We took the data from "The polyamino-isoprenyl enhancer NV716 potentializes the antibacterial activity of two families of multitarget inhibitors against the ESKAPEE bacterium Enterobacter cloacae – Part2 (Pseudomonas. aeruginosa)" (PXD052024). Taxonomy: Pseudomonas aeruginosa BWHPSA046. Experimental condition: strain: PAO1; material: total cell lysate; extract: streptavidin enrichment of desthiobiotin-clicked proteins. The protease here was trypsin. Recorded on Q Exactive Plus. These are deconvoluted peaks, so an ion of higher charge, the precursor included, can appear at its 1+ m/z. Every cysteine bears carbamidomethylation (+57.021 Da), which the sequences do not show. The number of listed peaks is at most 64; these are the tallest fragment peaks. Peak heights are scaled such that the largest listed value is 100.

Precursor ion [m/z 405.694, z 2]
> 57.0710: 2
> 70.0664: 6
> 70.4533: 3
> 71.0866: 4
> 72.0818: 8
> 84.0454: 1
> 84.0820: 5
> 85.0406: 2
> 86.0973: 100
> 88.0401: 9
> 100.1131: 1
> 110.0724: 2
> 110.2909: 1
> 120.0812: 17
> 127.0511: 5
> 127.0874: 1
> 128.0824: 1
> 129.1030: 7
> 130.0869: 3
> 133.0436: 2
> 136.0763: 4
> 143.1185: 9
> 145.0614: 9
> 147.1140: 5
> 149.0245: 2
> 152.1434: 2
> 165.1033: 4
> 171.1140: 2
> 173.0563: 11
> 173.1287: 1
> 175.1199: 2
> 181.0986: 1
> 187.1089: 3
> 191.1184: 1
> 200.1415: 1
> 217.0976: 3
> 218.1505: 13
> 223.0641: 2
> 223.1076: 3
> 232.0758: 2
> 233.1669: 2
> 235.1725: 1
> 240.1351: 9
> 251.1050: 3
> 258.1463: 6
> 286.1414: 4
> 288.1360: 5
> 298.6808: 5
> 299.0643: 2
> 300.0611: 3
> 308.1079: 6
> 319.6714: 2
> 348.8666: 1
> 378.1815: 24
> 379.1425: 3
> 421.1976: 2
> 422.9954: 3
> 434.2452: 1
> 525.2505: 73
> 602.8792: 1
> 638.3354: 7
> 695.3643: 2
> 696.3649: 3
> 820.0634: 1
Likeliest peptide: DGLFCAK
Reliability: 99%
Alternative assignments: nothing close
PTMs: only the fixed ones
Molecular formula: C35H55N9O11S
Matched intensity: 75%
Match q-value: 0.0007
Species: Pseudomonas aeruginosa
Measured neutral mass: 809.373 Da
Peaks accounted for: 147.1140 [y1], 218.1505 [y2], 378.1815 [y3], 525.2505 [y4], 638.3354 [y5], 319.6714 [y5++], 173.0563 [b2], 286.1414 [b3], 129.1030 [y1-H2O], 130.0869 [y1-NH3], 200.1415 [y2-H2O], 88.0401 [a1], 145.0614 [a2], 258.1463 [a3], 143.1185 [internal GL-CO], 171.1140 [internal GL], 232.0758 [internal CA], 308.1079 [internal FC], 379.1425 [internal FCA], 84.0820 [K-NH3 immonium], 86.0973 [L/I immonium], 120.0812 [F immonium], 133.0436 [C(cam) immonium]